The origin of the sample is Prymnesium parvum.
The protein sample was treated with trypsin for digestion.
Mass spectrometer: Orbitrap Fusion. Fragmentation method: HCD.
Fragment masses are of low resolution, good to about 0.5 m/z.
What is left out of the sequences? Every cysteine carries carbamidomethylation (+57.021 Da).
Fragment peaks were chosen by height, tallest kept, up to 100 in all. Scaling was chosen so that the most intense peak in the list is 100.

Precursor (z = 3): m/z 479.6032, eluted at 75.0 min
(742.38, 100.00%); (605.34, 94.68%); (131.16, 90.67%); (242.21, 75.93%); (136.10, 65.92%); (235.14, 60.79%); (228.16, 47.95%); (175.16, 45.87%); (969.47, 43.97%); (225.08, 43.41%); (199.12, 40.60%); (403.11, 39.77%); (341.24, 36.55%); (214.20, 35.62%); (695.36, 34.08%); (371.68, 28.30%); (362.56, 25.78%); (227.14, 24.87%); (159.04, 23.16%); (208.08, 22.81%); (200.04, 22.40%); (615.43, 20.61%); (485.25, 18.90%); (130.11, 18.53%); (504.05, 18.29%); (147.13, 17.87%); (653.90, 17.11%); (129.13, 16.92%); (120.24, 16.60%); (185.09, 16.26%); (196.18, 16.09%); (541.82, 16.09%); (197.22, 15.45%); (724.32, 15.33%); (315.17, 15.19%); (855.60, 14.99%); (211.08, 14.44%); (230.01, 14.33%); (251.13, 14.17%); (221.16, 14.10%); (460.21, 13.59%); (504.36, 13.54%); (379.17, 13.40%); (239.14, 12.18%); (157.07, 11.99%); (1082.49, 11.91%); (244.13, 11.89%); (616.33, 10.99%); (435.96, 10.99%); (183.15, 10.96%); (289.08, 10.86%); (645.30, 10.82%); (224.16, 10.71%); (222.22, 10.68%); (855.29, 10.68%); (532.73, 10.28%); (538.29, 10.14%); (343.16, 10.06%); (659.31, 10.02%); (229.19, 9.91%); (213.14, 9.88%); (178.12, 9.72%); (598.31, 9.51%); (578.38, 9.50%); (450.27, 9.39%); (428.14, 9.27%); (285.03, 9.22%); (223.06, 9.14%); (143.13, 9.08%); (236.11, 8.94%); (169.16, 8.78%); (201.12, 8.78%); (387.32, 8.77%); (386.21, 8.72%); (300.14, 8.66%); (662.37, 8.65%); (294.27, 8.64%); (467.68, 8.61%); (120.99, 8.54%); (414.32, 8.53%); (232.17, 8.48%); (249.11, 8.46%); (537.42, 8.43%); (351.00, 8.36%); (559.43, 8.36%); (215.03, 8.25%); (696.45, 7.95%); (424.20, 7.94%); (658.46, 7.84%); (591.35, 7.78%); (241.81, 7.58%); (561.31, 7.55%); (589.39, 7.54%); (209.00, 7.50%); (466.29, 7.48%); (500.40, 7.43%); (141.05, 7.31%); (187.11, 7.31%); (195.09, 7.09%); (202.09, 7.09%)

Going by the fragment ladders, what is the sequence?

The precursor's neutral mass is 1435.788 Da, given m/z 479.6032 and charge 3+.

y-ion ladder, read starting at the C-terminus, from H2O plus a proton (19.018):
y1 175.16: +156.14 = R
y3 403.11: +227.95 = maybe D + L/I, or E + V, or M + P, or N + N; order not shown
y4 504.36: +101.25 = T
y5 605.34: +100.98 = T
y6 742.38: +137.04 = H
y7 855.60: +113.22 = L/I
y8 969.47: +113.87 = N
y9 1082.49: +113.02 = L/I
Delta (MH+ - last y): 354.31 = an unread stretch

b series, read from the N-terminus, starting from a proton (1.007):
b2 242.21: +241.20 = maybe K/Q + L/I; order not shown
b(n) 695.36: +453.15 = an unread stretch

Joining the ladders at b 242.21 and y 1082.49: 113.10 = L/I

What the steps support is {241.20}LLNLHTT{227.95}R; they leave the rest open. I and L are not distinguished.

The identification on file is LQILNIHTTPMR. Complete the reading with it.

- LQ: calculated 241.143, observed 241.20
- PM: calculated 228.093, observed 227.95
Total: 1435.797 Da calculated, 1435.788 Da from the precursor.

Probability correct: 0.99
Annotated peaks: 157.07 y1-H2O, 175.16 y1, 214.20 a2, 224.16 b2-H2O, 225.08 b2-NH3, 242.21 b2, 289.08 y2-NH3, 371.68 y6²⁺, 386.21 y3-NH3, 403.11 y3, 428.14 y7²⁺, 450.27 b4-H2O, 485.25 y8²⁺, 504.36 y4, 541.82 y9²⁺, 589.39 y10-H2O²⁺, 598.31 y10²⁺, 605.34 y5, 662.37 y11²⁺, 695.36 b6, 696.45 b6 13C, 742.38 y6, 855.60 y7, 969.47 y8, 1082.49 y9